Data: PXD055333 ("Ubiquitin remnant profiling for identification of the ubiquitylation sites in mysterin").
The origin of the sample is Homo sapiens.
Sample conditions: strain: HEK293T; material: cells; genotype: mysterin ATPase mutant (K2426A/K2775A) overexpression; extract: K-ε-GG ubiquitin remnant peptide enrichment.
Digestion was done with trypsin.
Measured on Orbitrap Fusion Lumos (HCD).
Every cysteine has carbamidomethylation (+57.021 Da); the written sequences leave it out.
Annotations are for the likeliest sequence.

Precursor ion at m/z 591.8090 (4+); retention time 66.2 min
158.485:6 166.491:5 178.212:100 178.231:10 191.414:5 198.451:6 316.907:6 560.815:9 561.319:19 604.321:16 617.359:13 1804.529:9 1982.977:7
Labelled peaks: 604.32 -> y5, 560.82 -> y9²⁺, 617.36 -> y10²⁺
Best match: SPSQK[GG]ECTVLFQIKPQGFR
Conf.: 60%